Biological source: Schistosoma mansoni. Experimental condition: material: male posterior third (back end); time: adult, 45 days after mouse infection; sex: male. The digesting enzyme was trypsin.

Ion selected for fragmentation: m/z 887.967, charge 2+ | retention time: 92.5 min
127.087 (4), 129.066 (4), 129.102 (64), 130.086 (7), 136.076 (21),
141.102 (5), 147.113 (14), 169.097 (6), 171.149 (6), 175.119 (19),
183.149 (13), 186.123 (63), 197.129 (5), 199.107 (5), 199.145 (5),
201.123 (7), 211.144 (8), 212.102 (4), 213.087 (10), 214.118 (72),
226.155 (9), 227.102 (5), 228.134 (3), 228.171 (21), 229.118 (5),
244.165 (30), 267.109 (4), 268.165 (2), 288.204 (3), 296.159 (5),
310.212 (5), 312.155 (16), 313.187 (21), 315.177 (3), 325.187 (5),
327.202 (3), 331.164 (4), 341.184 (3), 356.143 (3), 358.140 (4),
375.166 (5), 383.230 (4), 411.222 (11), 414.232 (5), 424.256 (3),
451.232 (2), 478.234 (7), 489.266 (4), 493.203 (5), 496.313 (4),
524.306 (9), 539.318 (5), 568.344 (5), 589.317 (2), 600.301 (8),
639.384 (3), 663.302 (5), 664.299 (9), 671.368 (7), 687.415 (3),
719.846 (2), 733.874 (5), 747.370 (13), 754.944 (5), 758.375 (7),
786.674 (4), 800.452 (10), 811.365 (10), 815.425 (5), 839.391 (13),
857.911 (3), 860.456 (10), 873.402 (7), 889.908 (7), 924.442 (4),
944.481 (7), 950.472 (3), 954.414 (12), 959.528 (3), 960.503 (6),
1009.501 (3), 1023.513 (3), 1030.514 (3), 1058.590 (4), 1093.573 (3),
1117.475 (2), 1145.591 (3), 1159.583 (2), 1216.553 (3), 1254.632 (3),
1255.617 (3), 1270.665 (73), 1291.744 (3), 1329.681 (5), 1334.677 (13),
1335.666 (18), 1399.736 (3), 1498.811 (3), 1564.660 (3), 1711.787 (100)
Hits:
1. NVVKPDVVLFGESM(+15.99)PK (0.90)
Mods: oxidation on M14
Elemental formula: C80H131N19O24S
Theoretical neutral mass: 1773.9335 Da
Bonds covered: 10 of 15
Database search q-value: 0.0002
Order not shown by the fragments: N1-V2, P5-V7, G11-E12, S13-M14
Assigned peaks: 1270.665 is y12-CH4SO, 214.118 is b2, 129.102 is y1-H2O, 186.123 is a2, 244.165 is y2, 313.187 is b3, 312.155 is PDV internal, 147.113 is y1, 1334.677 is y12, 747.370 is y7-CH4SO, 411.222 is PDVV internal, 811.365 is y7, 860.456 is y8-CH4SO, 226.155 is y2-H2O, 664.299 is y6, 524.306 is PDVVL internal, 600.301 is y6-CH4SO, 130.086 is y1-NH3, 478.234 is y4, 296.159 is b3-NH3, 414.232 is y4-CH4SO, 1058.590 is y10-CH4SO, 924.442 is y8, 1023.513 is y9, 424.256 is b4-NH3, 341.184 is KPD internal, 327.202 is y3-CH4SO